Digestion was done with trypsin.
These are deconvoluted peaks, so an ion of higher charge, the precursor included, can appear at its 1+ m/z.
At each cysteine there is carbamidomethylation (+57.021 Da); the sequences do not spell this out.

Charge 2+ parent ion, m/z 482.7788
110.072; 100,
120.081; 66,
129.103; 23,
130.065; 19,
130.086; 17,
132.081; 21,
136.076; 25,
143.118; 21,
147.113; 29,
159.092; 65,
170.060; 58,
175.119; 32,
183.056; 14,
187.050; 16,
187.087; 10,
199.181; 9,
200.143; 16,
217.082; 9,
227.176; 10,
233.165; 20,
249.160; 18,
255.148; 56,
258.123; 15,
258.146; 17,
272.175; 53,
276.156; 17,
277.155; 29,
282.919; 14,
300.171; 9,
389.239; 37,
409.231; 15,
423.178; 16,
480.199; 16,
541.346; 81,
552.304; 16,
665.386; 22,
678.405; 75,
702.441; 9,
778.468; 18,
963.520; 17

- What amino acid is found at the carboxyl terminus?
  K, lysine.

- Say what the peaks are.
  y1 at 147.11; y2 at 276.16; y3 at 389.24; y4 at 552.30; y5 at 665.39; y6 at 778.47; b2 at 300.17; y1-H2O at 129.10; y1-NH3 at 130.09; y2-H2O at 258.15; a2 at 272.18; Y immonium at 136.08; W immonium at 159.09

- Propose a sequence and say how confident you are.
  * WLLYLEK (almost certain, 99%)

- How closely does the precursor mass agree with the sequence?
  The calculated value is m/z 482.7788, and the resulting error is +0.1 ppm.

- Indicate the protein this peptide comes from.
  Defective in cullin neddylation protein (LOC118263999, A0A2H1VFX5, Spodoptera frugiperda), residues 252 to 258; the same sequence is also encoded elsewhere (other genes: 1).

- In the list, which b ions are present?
  b2.

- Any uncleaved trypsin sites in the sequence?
  No, none.